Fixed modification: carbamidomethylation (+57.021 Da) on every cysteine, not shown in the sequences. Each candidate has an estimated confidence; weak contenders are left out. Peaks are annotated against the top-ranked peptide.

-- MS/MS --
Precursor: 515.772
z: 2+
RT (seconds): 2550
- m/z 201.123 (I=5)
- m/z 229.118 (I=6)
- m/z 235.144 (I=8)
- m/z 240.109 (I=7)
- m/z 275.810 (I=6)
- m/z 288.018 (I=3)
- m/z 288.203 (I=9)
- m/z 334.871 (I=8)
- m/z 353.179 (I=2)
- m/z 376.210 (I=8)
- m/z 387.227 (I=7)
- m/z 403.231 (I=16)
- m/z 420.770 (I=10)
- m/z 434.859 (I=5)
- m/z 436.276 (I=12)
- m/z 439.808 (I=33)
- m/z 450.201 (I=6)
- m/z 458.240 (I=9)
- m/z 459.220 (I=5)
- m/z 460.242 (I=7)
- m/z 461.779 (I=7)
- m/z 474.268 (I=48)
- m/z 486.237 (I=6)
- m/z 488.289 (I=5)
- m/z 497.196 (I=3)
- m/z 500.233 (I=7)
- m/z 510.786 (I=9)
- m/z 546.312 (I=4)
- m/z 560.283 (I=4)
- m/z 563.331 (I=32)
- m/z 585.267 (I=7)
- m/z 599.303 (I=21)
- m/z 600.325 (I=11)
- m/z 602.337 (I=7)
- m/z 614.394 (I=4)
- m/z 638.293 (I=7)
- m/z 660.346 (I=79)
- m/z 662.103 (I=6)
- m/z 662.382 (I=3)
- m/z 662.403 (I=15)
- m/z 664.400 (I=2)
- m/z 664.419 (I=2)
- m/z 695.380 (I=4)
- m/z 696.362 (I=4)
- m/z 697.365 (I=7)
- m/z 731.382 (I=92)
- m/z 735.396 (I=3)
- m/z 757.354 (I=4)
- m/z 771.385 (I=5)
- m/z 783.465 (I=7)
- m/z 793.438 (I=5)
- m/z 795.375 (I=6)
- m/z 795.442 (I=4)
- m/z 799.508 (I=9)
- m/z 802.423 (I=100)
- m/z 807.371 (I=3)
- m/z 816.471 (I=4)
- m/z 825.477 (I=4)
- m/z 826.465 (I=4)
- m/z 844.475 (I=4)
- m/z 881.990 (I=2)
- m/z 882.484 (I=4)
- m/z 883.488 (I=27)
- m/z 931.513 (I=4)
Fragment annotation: y2 +LR at 288.203, y3 +D at 403.231, y4 +A at 474.268, y5 +W at 660.346, y6 +A at 731.382, y7 +A at 802.423, b2 +DL at 229.118, b4-H2O at 353.179, a2 at 201.123, WADL internal at 486.237
Ranked matches:
1. DLAAWADLR: confident
Mods: none
Share of listed intensity explained: 48%
Backbone bonds with an ion: 6 of 8
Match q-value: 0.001
From protein: Aminoglycoside N(6')-acetyltransferase type 1 (CCNA_03676, A0A0H3CDQ7)
Taxon: Caulobacter vibrioides
Residues the ladder does not order: D1-L2, L8-R9

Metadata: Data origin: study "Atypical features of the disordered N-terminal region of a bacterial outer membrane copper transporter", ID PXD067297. The sample was prepared from Caulobacter vibrioides NA1000. Conditions of this sample: strain: NA1000; medium: PYE. Protease: trypsin. Which instrument? timsTOF Pro.